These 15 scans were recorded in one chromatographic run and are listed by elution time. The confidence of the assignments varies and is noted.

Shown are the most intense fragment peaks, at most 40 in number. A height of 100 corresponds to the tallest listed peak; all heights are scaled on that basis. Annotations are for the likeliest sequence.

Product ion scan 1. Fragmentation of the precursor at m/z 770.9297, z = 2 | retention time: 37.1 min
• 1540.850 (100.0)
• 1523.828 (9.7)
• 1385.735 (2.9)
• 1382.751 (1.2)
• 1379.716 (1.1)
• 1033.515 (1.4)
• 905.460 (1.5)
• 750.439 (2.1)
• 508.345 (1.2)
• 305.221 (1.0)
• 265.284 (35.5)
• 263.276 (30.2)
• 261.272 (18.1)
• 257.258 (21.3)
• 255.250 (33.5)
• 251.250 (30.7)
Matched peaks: 508.35 y2, 750.44 y4, 905.46 b6, 1033.52 b7, 1540.85 precursor
Putative peptide: (tmtpro)-AEGTQNQGK(tmtpro)
Estimated probability: 0.45
Alternative assignments: (tmtpro)-GEATQNQGK(tmtpro) [0.45]
Different peptides fit this precursor.
Neutral mass: 1539.845 Da

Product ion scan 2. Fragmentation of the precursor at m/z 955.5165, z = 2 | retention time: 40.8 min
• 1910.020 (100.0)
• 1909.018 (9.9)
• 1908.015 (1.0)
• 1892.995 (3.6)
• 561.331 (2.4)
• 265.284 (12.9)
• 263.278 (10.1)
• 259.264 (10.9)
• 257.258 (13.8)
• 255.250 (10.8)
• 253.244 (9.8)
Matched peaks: 561.33 b2, 1910.02 precursor
Putative peptide: (tmtpro)-QQPGESGGQTGQK(tmtpro)
Estimated probability: 0.60
Alternative assignments: none close
Neutral mass: 1909.018 Da

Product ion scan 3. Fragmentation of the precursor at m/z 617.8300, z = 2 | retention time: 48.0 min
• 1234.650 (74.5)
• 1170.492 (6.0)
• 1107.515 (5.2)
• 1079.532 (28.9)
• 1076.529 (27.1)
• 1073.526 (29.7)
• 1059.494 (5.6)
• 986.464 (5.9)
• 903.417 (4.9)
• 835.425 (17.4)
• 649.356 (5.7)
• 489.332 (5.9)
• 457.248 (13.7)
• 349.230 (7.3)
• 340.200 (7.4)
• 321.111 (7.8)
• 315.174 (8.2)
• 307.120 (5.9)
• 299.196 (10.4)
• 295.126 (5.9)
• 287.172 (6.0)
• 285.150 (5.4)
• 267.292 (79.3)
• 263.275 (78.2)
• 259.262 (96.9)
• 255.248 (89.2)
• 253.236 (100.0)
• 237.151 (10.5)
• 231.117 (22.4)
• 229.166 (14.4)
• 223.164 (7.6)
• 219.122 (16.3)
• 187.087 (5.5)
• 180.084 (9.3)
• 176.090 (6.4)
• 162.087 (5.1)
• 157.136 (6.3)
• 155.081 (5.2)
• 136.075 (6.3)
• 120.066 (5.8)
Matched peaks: 457.25 y4, 489.33 b2, 649.36 b3, 835.43 b5, 1234.65 precursor
Putative peptide: (tmtpro)-ALC(cam)EGPQR
Estimated probability: 0.90
Alternative assignments: none close
Neutral mass: 1233.645 Da

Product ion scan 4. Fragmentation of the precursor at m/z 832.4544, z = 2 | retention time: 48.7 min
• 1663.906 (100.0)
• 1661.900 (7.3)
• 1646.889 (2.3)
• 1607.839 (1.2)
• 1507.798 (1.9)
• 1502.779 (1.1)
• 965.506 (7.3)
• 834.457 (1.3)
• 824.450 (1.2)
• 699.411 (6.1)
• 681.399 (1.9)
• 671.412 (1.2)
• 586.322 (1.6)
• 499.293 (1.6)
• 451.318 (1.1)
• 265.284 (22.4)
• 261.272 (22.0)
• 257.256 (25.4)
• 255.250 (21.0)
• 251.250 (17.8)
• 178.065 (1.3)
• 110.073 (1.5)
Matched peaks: 451.32 y1, 965.51 y5, 499.29 b2, 586.32 b3, 699.41 b4, 681.40 b4-H2O, 671.41 a4, 1663.91 precursor, 110.07 imm. H
Putative peptide: (tmtpro)-GHSIPEC(cam)QK(tmtpro)
Estimated probability: 0.90
Alternative assignments: none close
Protein's organism: Cricetulus griseus
Neutral mass: 1662.894 Da

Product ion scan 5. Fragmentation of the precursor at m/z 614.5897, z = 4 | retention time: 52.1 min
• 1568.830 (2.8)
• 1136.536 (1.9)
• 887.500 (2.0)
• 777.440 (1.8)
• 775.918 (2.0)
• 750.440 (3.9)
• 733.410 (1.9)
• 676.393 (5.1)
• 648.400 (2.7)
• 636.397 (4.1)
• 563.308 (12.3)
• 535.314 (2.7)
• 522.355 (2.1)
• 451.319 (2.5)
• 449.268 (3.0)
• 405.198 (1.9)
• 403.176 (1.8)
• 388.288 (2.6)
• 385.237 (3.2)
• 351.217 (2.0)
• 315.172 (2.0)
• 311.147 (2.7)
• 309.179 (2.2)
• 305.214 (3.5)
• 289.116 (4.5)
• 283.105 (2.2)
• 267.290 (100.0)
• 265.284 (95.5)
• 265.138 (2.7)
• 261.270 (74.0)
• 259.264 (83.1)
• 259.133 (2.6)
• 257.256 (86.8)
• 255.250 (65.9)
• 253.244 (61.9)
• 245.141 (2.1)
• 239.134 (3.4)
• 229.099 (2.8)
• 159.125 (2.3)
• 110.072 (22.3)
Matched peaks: 451.32 y1, 522.36 y2, 636.40 y3, 750.44 y4, 887.50 y5, 449.27 b2, 563.31 b3, 676.39 b4, 777.44 b5, 1136.54 b8, 1568.83 b9, 733.41 y4-NH3, 775.92 b9-H2O++, 535.31 a3, 648.40 a4, 110.07 imm. H, 305.21 cleaved tag
Putative peptide: (tmtpro)-SGNLTEDDK(tmtpro)HNNAK(tmtpro)
Estimated probability: 0.90
Alternative assignments: none close
Neutral mass: 2454.330 Da

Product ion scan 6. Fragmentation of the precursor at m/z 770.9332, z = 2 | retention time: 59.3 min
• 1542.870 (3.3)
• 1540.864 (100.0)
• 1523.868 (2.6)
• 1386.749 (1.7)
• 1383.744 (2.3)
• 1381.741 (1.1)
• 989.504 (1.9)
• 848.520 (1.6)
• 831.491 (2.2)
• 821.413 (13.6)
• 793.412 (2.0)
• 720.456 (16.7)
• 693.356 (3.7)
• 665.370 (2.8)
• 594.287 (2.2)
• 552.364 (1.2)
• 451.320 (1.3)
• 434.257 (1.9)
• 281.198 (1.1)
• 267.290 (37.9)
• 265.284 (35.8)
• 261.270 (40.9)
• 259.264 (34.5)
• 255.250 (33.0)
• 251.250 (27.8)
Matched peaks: 451.32 y1, 552.36 y2, 720.46 y4, 848.52 y5, 434.26 b1, 594.29 b2, 693.36 b3, 821.41 b4, 989.50 b6, 831.49 y5-NH3, 1540.86 precursor
Putative peptide: (tmtpro)-EC(cam)VQPATK(tmtpro)
Estimated probability: 0.90
Alternative assignments: none close
Neutral mass: 1539.852 Da

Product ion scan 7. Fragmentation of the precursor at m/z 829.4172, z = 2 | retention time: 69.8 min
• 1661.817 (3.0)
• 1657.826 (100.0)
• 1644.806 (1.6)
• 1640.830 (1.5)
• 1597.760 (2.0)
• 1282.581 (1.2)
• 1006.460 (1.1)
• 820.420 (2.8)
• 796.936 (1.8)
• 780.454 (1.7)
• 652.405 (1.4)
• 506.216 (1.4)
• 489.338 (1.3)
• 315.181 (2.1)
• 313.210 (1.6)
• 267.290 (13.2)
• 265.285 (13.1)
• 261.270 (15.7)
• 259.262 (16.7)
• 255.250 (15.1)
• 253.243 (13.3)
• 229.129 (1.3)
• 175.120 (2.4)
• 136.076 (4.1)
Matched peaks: 175.12 y1, 506.22 y4, 1282.58 y11, 489.34 b2, 652.41 b3, 780.45 b4, 820.42 precursor-H2O++, 1657.83 precursor, 136.08 imm. Y
Putative peptide: (tmtpro)-ALYQTGVDNC(cam)GR
Estimated probability: 0.90
Alternative assignments: none close
Neutral mass: 1656.820 Da

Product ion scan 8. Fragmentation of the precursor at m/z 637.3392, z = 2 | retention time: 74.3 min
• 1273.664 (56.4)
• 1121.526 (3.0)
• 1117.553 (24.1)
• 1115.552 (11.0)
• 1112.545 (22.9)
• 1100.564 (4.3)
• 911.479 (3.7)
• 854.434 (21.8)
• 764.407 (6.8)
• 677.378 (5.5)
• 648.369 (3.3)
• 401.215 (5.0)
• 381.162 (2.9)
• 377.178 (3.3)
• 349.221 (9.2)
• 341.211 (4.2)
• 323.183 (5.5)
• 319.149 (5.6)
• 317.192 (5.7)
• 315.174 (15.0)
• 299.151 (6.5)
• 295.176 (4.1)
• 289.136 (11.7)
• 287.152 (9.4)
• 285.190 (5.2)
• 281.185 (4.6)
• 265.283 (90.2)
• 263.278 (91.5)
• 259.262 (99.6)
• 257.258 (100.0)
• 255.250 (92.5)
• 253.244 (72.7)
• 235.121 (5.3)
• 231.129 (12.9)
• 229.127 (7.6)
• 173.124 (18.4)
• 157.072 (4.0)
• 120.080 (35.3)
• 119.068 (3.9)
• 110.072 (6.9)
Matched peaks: 299.15 y5++, 854.43 y8, 677.38 b4, 764.41 b5, 911.48 b6, 319.15 y6-NH3++, 1273.66 precursor, 120.08 imm. F
Putative peptide: (tmtpro)-DSLGSFSTR
Estimated probability: 0.90
Alternative assignments: none close
Neutral mass: 1272.664 Da

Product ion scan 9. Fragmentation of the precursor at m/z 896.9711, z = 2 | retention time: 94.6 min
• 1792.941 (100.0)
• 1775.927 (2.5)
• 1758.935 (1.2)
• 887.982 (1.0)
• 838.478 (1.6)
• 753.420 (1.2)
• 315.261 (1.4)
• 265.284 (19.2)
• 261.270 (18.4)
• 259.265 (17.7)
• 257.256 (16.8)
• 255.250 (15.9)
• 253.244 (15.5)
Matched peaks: 838.48 y4, 753.42 b4, 887.98 precursor-H2O++, 1792.94 precursor
Putative peptide: (tmtpro)-YGLDSDLNC(cam)K(tmtpro)
Estimated probability: 0.60
Alternative assignments: none close
Neutral mass: 1791.928 Da

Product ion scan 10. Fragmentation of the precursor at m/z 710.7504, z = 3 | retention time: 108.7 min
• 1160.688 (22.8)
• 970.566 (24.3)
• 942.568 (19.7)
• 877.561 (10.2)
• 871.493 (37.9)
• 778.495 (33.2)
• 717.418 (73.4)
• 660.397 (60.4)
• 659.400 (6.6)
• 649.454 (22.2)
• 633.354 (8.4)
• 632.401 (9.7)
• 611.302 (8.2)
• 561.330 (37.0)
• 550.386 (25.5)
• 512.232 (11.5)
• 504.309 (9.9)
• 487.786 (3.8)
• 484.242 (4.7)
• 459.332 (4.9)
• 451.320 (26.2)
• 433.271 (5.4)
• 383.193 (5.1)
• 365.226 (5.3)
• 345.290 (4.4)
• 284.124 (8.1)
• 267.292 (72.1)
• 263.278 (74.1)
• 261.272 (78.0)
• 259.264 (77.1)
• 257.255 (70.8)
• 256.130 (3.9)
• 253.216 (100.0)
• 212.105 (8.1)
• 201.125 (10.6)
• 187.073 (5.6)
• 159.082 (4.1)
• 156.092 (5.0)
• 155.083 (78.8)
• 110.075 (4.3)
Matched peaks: 451.32 y1, 550.39 y2, 649.45 y3, 778.50 y4, 877.56 y5, 1160.69 y8, 433.27 b2, 504.31 b3, 561.33 b4, 660.40 b5, 717.42 b6, 871.49 b8, 970.57 b9, 632.40 a5, 942.57 a9, 284.12 int(PGE), 383.19 int(VPGE), 512.23 int(PGEVE), 611.30 int(PGEVEV)
Putative peptide: (tmtpro)-GAAGVGPGVPGEVEVVK(tmtpro)
Estimated probability: 0.99
Alternative assignments: none close
Neutral mass: 2129.229 Da

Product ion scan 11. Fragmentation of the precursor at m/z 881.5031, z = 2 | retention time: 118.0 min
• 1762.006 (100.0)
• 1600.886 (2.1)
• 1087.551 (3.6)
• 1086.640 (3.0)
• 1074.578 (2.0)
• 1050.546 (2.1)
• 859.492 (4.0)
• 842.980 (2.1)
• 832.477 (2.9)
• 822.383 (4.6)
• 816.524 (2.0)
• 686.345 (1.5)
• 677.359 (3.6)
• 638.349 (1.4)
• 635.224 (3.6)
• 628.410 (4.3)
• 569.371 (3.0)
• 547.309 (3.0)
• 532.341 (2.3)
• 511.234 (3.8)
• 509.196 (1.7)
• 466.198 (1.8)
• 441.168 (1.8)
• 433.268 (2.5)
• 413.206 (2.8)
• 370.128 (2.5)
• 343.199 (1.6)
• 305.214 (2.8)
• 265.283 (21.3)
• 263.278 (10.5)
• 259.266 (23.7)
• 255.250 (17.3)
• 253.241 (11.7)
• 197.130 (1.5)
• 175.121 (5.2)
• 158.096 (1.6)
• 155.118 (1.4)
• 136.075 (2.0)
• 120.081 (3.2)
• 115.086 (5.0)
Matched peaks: 175.12 y1, 547.31 y5, 1074.58 y10, 433.27 b1, 532.34 b2, 1086.64 b8, 1762.01 precursor, 305.21 cleaved tag
Putative peptide: (tmtpro)-QVVGAVIDEGLTTR
Estimated probability: 0.90
Alternative assignments: none close
Neutral mass: 1760.992 Da

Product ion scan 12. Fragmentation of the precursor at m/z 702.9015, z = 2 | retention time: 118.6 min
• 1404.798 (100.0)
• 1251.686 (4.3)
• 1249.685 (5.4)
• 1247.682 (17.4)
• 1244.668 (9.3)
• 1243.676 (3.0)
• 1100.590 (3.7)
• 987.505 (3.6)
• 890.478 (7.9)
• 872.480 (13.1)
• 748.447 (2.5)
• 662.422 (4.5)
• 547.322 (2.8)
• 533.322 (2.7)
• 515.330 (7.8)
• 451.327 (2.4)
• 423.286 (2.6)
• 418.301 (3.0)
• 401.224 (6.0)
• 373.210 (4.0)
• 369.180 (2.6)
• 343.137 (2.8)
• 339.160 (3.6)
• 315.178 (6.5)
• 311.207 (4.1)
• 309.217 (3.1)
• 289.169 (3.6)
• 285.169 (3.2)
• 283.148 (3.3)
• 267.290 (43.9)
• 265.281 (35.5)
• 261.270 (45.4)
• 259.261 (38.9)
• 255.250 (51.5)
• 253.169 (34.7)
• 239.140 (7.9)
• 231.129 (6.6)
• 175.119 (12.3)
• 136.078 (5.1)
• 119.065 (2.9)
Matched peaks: 175.12 y1, 515.33 y4, 872.48 y7, 987.51 y8, 418.30 b1, 533.32 b2, 890.48 b5, 1100.59 b7-NH3, 1404.80 precursor
Putative peptide: (tmtpro)-LDLEDVQLR
Estimated probability: 0.90
Alternative assignments: none close
Protein's organism: Cricetulus griseus
Neutral mass: 1403.788 Da

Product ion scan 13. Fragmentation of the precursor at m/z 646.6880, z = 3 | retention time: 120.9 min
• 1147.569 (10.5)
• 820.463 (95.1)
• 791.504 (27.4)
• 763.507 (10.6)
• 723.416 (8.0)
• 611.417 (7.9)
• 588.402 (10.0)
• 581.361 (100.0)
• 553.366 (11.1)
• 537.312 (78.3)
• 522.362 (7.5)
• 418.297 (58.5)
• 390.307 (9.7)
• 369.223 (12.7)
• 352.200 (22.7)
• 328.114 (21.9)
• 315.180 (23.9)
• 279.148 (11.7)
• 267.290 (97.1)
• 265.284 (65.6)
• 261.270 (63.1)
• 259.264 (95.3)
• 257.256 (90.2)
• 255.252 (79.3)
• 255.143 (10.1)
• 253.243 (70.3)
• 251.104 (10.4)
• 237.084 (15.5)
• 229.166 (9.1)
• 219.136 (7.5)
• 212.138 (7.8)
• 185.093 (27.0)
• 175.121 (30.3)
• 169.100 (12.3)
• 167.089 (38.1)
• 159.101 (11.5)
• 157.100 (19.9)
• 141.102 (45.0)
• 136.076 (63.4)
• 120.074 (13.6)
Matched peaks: 175.12 y1, 369.22 y3, 537.31 y5, 723.42 y7, 820.46 y8, 1147.57 y11, 418.30 b1, 581.36 b2, 791.50 b4, 255.14 y2-NH3, 352.20 y3-NH3, 390.31 a1, 553.37 a2, 328.11 int(PDD), 136.08 imm. Y
Putative peptide: (tmtpro)-IYPLPDDPSVPAPPR
Estimated probability: 0.90
Alternative assignments: none close
Neutral mass: 1937.042 Da

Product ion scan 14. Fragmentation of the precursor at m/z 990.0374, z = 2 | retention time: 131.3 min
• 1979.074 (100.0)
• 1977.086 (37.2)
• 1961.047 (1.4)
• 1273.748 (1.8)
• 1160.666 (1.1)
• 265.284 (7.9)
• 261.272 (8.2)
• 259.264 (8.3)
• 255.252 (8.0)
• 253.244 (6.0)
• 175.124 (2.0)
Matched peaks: 1979.07 precursor
Putative peptide: (tmtpro)-TLSSVQSEVQEALQR
Estimated probability: 0.60
Alternative assignments: none close
Neutral mass: 1978.060 Da

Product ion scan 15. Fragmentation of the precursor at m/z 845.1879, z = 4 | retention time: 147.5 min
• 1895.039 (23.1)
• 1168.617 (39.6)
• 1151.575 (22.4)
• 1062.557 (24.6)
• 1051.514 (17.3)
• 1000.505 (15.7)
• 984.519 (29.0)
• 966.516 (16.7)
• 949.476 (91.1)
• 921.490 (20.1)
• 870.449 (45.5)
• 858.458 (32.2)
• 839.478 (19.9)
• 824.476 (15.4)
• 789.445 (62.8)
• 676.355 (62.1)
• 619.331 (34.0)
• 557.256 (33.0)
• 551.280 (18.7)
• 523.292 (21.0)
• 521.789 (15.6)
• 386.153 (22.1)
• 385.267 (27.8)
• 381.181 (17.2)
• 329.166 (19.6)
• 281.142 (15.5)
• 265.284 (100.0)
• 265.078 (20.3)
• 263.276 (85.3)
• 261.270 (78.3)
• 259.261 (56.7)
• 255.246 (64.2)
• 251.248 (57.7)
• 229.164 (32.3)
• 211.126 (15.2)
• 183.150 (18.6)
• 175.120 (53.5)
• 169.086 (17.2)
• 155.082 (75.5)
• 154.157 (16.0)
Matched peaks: 175.12 y1, 870.45 y7, 1168.62 y10, 824.48 y15++, 619.33 b3, 676.36 b4, 789.45 b5, 949.48 b6, 1062.56 b7, 966.52 y8-NH3, 1151.58 y10-NH3, 381.18 int(PGEP), 386.15 int(PC(cam)Q), 551.28 int(PGEPGL)
Putative peptide: (tmtpro)-DAQGLC(cam)IPC(cam)QPGEPGLLVGQINQQDPLR
Estimated probability: 0.90
Alternative assignments: none close
Neutral mass: 3376.722 Da

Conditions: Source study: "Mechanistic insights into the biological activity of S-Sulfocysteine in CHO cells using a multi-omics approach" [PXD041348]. Organism: Cricetulus griseus. Sample details: run type: fraction series; strain: CHO-K1 GS; material: cells; extract: tryptic peptides, high pH reversed-phase fraction; fraction: fraction 2. Protein cleavage by trypsin. Measurements were performed with timsTOF Pro as the instrument.